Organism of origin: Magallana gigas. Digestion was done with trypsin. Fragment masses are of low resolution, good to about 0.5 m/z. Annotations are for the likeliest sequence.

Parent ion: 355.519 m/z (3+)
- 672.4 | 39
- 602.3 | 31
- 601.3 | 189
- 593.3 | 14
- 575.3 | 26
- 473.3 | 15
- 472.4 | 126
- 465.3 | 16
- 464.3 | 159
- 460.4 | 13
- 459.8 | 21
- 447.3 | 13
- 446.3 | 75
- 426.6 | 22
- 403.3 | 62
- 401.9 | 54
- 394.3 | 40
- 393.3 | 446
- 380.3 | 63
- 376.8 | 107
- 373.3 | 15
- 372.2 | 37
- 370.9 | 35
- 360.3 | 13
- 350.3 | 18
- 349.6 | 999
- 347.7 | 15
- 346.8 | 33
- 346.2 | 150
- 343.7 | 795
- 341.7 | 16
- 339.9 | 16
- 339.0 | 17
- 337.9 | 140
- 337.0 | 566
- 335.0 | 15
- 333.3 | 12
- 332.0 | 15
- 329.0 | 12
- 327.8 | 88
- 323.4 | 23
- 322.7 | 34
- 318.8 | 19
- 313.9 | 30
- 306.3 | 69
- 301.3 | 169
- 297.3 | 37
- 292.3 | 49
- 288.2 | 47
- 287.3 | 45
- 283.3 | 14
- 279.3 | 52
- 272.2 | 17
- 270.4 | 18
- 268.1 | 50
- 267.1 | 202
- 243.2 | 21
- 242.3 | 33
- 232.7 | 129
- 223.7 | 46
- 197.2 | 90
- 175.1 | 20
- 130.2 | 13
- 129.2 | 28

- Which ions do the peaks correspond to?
  175.1 y1 +R, 306.3 y2 +M, 393.3 y3 +S, 197.2 y3^2, 464.3 y4 +A, 232.7 y4^2, 297.3 y5^2 +E, 242.3 b2 +KI, 472.4 b4 +TE, 601.3 b5 +E, 301.3 b5^2, 672.4 b6 +A, 337.0 b6^2, 380.3 b7^2 +S, 327.8 b6-H2O^2, 349.6 parent-H2O^3, 394.3 y3 isotope, 465.3 y4 isotope, 473.3 b4 isotope, 602.3 b5 isotope

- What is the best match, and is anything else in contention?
  KITEEASMR (0.99)